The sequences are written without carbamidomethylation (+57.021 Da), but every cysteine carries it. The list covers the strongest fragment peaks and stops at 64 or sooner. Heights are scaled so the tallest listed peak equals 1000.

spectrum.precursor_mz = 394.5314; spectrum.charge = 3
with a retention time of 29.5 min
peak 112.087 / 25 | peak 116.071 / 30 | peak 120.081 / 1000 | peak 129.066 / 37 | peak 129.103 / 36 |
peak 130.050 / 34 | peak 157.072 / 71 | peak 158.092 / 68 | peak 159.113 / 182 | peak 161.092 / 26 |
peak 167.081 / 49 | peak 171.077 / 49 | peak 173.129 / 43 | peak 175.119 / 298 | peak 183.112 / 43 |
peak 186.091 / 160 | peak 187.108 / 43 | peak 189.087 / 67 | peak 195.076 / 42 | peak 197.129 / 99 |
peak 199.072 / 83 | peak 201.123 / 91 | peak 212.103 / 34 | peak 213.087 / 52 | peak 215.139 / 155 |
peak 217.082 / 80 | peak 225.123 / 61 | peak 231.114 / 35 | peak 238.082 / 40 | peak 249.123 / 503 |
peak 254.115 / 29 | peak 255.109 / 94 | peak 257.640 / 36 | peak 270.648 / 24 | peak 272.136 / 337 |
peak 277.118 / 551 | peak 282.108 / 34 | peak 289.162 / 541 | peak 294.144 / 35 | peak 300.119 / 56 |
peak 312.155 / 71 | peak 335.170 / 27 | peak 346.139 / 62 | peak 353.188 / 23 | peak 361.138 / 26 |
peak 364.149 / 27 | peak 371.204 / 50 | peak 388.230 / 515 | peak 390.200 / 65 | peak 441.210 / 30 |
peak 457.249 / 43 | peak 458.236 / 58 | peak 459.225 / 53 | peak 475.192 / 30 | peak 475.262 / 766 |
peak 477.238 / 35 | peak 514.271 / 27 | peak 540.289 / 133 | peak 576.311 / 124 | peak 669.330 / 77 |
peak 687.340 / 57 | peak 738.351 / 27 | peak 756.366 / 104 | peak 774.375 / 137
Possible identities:
* FEISETSVNR (confidence 0.99)
Modifications: none
Elemental formula: C50H80N14O19
Precursor error: -0.0 ppm
Matched intensity: 76%
Protein: Ribosomal protein S6 kinase beta-1 (RPS6KB1, P23443)
Protein's organism: Homo sapiens
Observed mass: 1180.572 Da
Stretches of unproven order: F1-E2
Identified fragments:
175.119 y(1)
289.162 y(2)
388.230 y(3)
475.262 y(4)
576.311 y(5)
277.118 b(2)
390.200 b(3)
477.238 b(4)
158.092 y(1)-NH3
272.136 y(2)-NH3
371.204 y(3)-NH3
457.249 y(4)-H2O
458.236 y(4)-NH3
687.340 y(6)-H2O
774.375 y(7)-H2O
459.225 b(4)-H2O
249.123 a(2)
159.113 int SV-CO
161.092 int TS-CO
171.077 int TS-H2O
173.129 int IS-CO
183.112 int IS-H2O
187.108 int SV
189.087 int TS
199.072 int SE-H2O
201.123 int IS
217.082 int SE
112.087 imm R-NH3
120.081 imm F

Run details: Sample source (organism): Homo sapiens. Proteins were proteolysed with trypsin. Tandem mass spectra were obtained by HCD.